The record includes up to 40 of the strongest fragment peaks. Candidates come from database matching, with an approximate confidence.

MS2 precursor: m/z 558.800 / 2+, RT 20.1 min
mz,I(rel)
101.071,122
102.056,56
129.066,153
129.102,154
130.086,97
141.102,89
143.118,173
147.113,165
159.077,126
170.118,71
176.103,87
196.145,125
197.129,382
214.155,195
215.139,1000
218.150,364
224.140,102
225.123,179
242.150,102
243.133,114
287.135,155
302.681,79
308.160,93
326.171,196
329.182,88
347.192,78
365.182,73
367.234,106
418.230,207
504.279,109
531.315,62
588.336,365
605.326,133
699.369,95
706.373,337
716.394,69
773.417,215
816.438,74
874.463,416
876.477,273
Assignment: EITGQGLAEAK
Reliability: 99%
Chemical formula: C47H81N13O18
Matched intensity: 63%
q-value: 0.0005
Precursor neutral mass: 1115.585 Da
Order not fixed by the main ion series: E1-I2
Fragment ions:
  147.113 y1 +K
  218.150 y2 +A
  347.192 y3 +E
  418.230 y4 +A
  531.315 y5 +L
  588.336 y6 +G
  716.394 y7 +Q
  773.417 y8 +G
  874.463 y9 +T
  243.133 b2 +EI
  699.369 b7
  129.102 y1-H2O
  130.086 y1-NH3
  329.182 y3-H2O
  225.123 b2-H2O
  326.171 b3-H2O
  102.056 a1
  215.139 a2
  159.077 int TG
  242.150 int GLA
  287.135 int TGQ
  101.071 Imm-Q

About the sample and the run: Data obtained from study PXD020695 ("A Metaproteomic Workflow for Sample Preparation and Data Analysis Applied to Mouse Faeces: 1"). Faecal microbial cells extracted in phosphate/Tween buffer, SDS lysis with bead beating, acetone/methanol precipitation, LysC/trypsin digestion, C18 StageTips; EASY-nLC 1200 with 20 cm C18 column, 113 min gradient, Q Exactive HF top-12 DDA with HCD. Recorded for this sample: organism: mouse gut metagenome; material: faeces. Proteins were cut into peptides with trypsin. Peptides were fragmented with HCD and the spectra were recorded on Q Exactive HF.